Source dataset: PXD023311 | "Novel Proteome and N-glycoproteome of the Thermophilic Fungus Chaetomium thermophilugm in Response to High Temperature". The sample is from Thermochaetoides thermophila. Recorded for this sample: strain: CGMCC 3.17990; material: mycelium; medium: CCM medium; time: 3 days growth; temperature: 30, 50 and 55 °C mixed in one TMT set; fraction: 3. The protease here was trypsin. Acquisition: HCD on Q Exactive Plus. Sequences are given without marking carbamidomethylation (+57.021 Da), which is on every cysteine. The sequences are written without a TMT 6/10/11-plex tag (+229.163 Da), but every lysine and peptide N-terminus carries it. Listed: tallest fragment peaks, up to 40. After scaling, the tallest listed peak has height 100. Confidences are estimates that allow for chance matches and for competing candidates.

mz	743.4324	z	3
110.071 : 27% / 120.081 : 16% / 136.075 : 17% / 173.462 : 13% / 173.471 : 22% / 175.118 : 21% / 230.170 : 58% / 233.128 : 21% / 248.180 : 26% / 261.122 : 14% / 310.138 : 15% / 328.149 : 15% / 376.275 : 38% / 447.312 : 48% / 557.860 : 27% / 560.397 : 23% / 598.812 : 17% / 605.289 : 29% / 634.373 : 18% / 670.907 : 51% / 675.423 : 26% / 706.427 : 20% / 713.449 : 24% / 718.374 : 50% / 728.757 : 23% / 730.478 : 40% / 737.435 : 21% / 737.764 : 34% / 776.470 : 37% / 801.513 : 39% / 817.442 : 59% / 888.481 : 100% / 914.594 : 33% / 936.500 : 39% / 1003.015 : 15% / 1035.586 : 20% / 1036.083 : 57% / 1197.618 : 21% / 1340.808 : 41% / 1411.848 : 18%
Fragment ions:
175.118	y_1
230.170	intact tag
310.138	internal-PET-18
328.149	internal-PET
557.860	y_8^2
605.289	b_3
670.907	y_10^2
706.427	y_11^2
713.449	y_4-17
718.374	b_4
730.478	y_4
737.435	precursor-18^3
737.764	precursor-17^3
801.513	y_5
817.442	b_5
888.481	b_6
914.594	y_6
1197.618	b_9-18
1340.808	y_10
1411.848	y_11
Top candidate: TNCLVAPETVIAPTKR [very high, 99%]
PTMs: only the fixed ones; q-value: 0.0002